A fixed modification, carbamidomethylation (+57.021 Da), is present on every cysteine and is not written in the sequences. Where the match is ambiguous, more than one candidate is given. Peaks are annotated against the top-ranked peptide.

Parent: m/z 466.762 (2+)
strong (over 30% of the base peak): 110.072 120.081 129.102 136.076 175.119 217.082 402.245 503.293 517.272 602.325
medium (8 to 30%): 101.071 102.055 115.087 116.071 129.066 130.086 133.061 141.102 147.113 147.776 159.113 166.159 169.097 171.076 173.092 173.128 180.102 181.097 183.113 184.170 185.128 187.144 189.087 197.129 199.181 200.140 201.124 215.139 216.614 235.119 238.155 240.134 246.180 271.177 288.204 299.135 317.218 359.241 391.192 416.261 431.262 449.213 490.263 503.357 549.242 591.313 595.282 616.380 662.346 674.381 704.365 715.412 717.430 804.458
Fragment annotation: 175.119 (y1), 288.204 (y2), 359.241 (y3), 416.261 (y4), 503.293 (y5), 616.380 (y6), 717.430 (y7), 804.458 (y8), 129.066 (b2), 271.177 (y2-17), 299.135 (b4-18), 101.071 (a2)
Candidate sequences:
1) GASTISGALR	99%
Modifications: none | Chemical formula: C38H69N13O14 | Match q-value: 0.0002 | Protein match: 3-phosphoshikimate 1-carboxyvinyltransferase (aroA, P9WPY5) | Position in protein: 42-51 | Organism: Mycobacterium tuberculosis | Residues whose order the peaks leave open: G1-A2

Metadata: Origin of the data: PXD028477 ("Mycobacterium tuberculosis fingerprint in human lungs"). Species in the dataset: Homo sapiens and Mycobacterium tuberculosis H37Rv. EBC lyophilised; 35 µg protein in 5% SDS, TCEP/chloroacetamide, S-Trap trypsin digestion; nanoLC C18 50 cm, 60 min gradient, Q Exactive HF-X DDA top12 HCD; Mascot search against human and M. tuberculosis H37Rv. The sample: material: exhaled breath condensate; extract: total protein, trypsin digest. The sample was digested using trypsin. Measured on Q Exactive HF-X.